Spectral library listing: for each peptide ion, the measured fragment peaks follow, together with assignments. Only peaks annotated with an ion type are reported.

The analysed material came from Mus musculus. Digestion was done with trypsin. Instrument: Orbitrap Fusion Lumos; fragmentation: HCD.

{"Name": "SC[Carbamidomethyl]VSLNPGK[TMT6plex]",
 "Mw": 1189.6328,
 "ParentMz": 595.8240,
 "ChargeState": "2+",
 "data": [[133.043, 2, "imm(C(cam))"], [173.128, 3, "int SL-CO"], [187.108, 3, "int VS"], [201.123, 2, "int SL"], [220.075, 5, "a2"], [228.134, 1, "int LN"], [230.170, 9, "whole tag"], [232.111, 2, "int C[Carbamidomethyl]V-CO"], [248.070, 26, "b2"], [260.106, 1, "int C[Carbamidomethyl]V"], [315.167, 2, "int SLN"], [329.128, 4, "b3-H2O"], [347.139, 7, "b3"], [376.276, 22, "y1"], [416.160, 10, "b4-H2O"], [433.298, 11, "y2"], [434.171, 4, "b4"], [512.340, 2, "y3-H2O"], [529.245, 1, "b5-H2O"], [530.350, 100, "y3"], [626.383, 1, "y4-H2O"], [627.367, 6, "y4-NH3"], [644.393, 33, "y4"], [757.477, 9, "y5"], [844.509, 16, "y6"], [943.577, 4, "y7"]]}
Confidence: confident

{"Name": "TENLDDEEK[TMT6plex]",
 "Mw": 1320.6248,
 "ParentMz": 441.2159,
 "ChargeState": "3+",
 "data": [[200.139, 17, "int NL-CO"], [203.066, 2, "int DD-CO"], [203.103, 20, "a2"], [213.087, 4, "b2-H2O"], [217.082, 4, "int DE-CO"], [226.082, 5, "int EN-H2O"], [228.134, 12, "int NL"], [229.118, 2, "int LD"], [230.170, 29, "whole tag"], [231.061, 3, "int DD"], [231.097, 32, "b2"], [244.093, 3, "int EN"], [244.157, 9, "y2-H2O^2+"], [245.077, 3, "int DE"], [327.130, 3, "b3-H2O"], [343.161, 3, "int NLD"], [344.146, 2, "int LDD"], [345.141, 23, "b3"], [359.249, 3, "y1-NH3"], [376.276, 100, "y1"], [430.230, 3, "a4"], [458.189, 2, "int NLDD"], [458.225, 4, "b4"], [487.308, 21, "y2-H2O"], [505.319, 43, "y2"], [556.225, 1, "b5-NH3"], [573.253, 1, "b5"], [616.351, 6, "y3-H2O"], [634.361, 4, "y3"], [749.391, 1, "y4"]]}
Confidence: confident

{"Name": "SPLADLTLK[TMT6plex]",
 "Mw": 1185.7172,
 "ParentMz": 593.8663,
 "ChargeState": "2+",
 "data": [[157.097, 47, "a2"], [157.133, 2, "int LA-CO"], [183.149, 23, "int PL-CO"], [185.092, 53, "b2"], [185.128, 3, "int LA"], [201.123, 4, "int DL-CO"], [211.144, 17, "int PL"], [215.139, 2, "int LT"], [229.118, 3, "int DL"], [230.170, 27, "whole tag"], [280.166, 24, "b3-H2O"], [282.181, 13, "int PLA"], [298.176, 38, "b3"], [300.155, 10, "int LAD"], [312.155, 3, "int DLT-H2O"], [330.166, 3, "int DLT"], [341.218, 5, "a4"], [351.203, 5, "b4-H2O"], [359.248, 2, "y1-NH3"], [369.213, 12, "b4"], [376.276, 75, "y1"], [397.208, 22, "int PLAD"], [401.204, 2, "int ADLT"], [466.230, 4, "b5-H2O"], [484.240, 20, "b5"], [489.360, 64, "y2"], [510.291, 2, "int PLADL"], [550.350, 2, "y8^2+"], [569.329, 4, "a6"], [572.396, 5, "y3-H2O"], [579.315, 3, "b6-H2O"], [590.407, 100, "y3"], [597.323, 2, "b6"], [680.360, 2, "b7-H2O"], [685.480, 6, "y4-H2O"], [703.491, 68, "y4"], [800.508, 6, "y5-H2O"], [818.517, 78, "y5"], [871.544, 7, "y6-H2O"], [889.554, 82, "y6"], [984.626, 3, "y7-H2O"], [1002.638, 27, "y7"]]}
Confidence: confident

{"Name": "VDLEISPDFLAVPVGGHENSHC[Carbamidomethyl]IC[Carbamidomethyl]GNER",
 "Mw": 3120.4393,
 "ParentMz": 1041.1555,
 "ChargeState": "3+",
 "data": [[175.119, 12, "y1"], [187.108, 12, "a2"], [215.103, 34, "b2"], [300.119, 23, "int SPD"], [328.187, 42, "b3"], [332.197, 12, "int FLA"], [358.161, 36, "int DLE"], [360.156, 63, "int PDF"], [376.187, 9, "int DFL"], [429.235, 14, "a4"], [447.188, 14, "int SPDF"], [448.230, 11, "int PVGGH"], [457.230, 28, "b4"], [473.240, 26, "int PDFL"], [475.226, 14, "y4"], [544.277, 37, "int PDFLA"], [577.273, 11, "int PVGGHE"], [635.257, 23, "y5"], [643.345, 8, "int PDFLAV"], [748.341, 13, "y6"], [813.829, 13, "y14^2+"], [814.330, 22, "y14^2+ isotope"], [903.382, 16, "y16-NH3^2+"], [908.372, 29, "y7"], [911.889, 38, "y16^2+"], [912.390, 77, "y16^2+ isotope"], [1045.430, 18, "y8"], [1132.462, 17, "y9"], [1246.505, 26, "y10"], [1375.548, 14, "y11"], [1376.550, 20, "y11 isotope"], [1626.648, 12, "y14"], [1627.652, 22, "y14 isotope"], [1805.751, 14, "y16-NH3"], [1806.751, 19, "y16-NH3 isotope"], [1822.769, 52, "y16"], [1823.771, 100, "y16 isotope"]]}
Confidence: confident